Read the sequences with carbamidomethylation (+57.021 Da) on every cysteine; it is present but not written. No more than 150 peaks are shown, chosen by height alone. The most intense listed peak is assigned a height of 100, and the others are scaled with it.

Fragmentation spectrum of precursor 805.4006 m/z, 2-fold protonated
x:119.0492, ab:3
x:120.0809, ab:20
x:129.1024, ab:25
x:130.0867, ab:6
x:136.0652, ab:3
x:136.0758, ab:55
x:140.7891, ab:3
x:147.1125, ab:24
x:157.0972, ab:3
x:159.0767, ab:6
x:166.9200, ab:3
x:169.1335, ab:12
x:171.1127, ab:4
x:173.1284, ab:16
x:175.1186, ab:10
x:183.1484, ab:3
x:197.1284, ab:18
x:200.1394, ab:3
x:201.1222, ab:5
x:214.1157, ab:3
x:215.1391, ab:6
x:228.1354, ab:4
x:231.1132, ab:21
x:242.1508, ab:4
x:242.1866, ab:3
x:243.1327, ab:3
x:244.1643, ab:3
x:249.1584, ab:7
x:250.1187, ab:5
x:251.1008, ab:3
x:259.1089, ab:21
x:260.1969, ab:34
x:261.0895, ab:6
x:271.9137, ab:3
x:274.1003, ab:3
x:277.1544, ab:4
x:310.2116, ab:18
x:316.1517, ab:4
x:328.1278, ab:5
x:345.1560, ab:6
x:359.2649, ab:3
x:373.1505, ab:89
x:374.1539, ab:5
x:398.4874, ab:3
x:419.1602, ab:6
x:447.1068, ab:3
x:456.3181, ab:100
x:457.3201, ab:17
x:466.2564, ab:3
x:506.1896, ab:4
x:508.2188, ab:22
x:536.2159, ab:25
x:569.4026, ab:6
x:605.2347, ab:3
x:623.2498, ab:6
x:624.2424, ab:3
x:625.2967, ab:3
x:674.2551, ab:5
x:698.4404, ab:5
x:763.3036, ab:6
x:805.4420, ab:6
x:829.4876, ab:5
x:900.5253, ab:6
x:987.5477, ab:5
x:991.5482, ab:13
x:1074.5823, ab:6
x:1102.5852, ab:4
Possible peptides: {"[Gln->pyro-Glu]-QFNYSSAMEIPVLK": 0.99}
PTMs: cyclisation to pyroglutamate on the N-terminus
Chemical formula: C74H112N16O22S
Calculated monoisotopic mass: 1608.7858 Da
Precursor error: +0.5 ppm
Bonds covered: 12 of 13
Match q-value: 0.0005
Order taken from the database: Q1-F2
Assignments: immonium F (120.08), y1-H2O+ (129.10), y1-NH3+ (130.09), immonium Y (136.08), y1+ (147.11), int SA (159.08), int PV-CO (169.13), int PV (197.13), int EI-CO (215.14), a2+ (231.11), y2-H2O+ (242.19), int EI (243.13), int YS (251.10), b2+ (259.11), y2+ (260.20), int ME (261.09), int IPV (310.21), a3+ (345.16), y3+ (359.26), b3+ (373.15), b3+ M+1 (374.15), int SAME (419.16), y4+ (456.32), y4+ M+1 (457.32), a4+ (508.22), b4+ (536.22), y5+ (569.40), b5-H2O+ (605.23), b5+ (623.25), b5+ M+1 (624.24), y6+ (698.44), b7-H2O+ (763.30), y7+ (829.49), y8+ (900.53), y9+ (987.55), y10+ (1074.58)

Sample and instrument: Sample conditions: organism: human gut metagenome; material: feces. Digestion enzyme: trypsin. The peptides were measured on Q Exactive HF.